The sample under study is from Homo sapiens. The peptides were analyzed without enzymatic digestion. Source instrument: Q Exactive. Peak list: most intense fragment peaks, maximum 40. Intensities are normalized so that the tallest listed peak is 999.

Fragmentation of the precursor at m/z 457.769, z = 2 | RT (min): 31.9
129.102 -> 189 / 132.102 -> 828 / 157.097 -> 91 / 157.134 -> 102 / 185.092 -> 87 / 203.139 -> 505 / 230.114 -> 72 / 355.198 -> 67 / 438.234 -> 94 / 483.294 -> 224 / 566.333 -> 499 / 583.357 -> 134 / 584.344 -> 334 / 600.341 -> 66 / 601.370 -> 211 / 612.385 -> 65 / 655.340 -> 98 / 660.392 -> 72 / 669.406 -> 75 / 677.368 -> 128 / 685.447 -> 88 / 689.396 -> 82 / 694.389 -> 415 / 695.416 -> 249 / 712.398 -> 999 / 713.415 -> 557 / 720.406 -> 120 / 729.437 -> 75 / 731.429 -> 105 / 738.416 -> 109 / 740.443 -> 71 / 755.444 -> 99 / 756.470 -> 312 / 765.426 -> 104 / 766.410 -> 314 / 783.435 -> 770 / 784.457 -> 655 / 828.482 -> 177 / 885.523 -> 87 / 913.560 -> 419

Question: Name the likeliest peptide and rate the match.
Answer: {"KPGSLTQAL": 0.99}

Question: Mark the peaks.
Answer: [(132.102, "y1"), (203.139, "y2"), (230.114, "internal TQ"), (355.198, "internal PGSL"), (483.294, "b5"), (566.333, "b6-H2O"), (584.344, "b6"), (694.389, "b7-H2O"), (712.398, "b7"), (755.444, "a8"), (765.426, "b8-H2O"), (766.410, "b8-NH3"), (783.435, "b8")]

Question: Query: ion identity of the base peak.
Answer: Ion: b7. m/z: 712.398. Corresponds to the first 7 residues (KPGSLTQ), charge 1+.

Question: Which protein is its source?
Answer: IQ domain-containing protein E (IQCE, Q6IPM2), residues 85 to 93.

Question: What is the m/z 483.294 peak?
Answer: mz=483.294; ion=b5; description=the first 5 residues (KPGSL), charge 1+

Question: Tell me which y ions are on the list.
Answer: y1 and y2.